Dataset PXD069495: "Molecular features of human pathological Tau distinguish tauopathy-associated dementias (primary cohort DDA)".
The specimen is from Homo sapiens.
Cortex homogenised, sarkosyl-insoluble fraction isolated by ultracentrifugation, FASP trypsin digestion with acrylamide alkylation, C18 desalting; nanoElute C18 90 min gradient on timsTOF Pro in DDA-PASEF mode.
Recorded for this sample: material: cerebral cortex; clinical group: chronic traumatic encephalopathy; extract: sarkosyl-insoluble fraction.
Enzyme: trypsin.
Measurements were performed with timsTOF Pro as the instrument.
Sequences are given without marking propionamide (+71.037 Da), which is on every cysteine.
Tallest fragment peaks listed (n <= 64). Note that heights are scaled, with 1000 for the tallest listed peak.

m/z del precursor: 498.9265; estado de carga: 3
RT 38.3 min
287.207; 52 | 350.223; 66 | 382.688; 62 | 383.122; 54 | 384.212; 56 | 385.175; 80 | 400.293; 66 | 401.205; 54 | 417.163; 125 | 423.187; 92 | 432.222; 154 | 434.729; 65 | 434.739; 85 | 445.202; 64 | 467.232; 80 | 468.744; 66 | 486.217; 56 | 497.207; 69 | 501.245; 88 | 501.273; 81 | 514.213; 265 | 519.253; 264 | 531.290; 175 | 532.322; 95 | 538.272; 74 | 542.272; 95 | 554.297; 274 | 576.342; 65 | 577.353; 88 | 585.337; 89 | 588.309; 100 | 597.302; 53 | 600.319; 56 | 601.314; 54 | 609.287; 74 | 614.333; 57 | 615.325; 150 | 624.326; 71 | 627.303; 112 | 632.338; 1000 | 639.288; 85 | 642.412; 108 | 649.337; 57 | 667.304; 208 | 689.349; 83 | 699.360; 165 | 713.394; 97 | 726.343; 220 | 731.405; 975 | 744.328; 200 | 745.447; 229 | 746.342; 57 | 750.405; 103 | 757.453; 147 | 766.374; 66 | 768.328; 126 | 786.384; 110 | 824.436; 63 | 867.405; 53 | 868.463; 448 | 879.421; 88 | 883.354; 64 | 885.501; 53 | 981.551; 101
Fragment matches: 632.338 = y6 | 731.405 = y7 | 868.463 = y8 | 514.213 = b5 | 531.290 = y5 | 699.360 = y13 2+ | 432.222 = y4 | 417.163 = int. TADE | 627.303 = b6 | 981.551 = y9 | 713.394 = y7-H2O | 434.739 = y8 2+ | 385.175 = b4 | 609.287 = b6-H2O | 350.223 = int. IHV | 382.688 = b7 2+ | 614.333 = y6-H2O | 746.342 = b7-H2O | 486.217 = a5
Call: PTADEIHVTVGEAR (0.99)
Modifications: none
Calculated monoisotopic mass: 1493.7474 Da
Mass error: +6.8 ppm
Intensity explained: 48%
Bonds covered: 8 of 13
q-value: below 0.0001
Taxon: Homo sapiens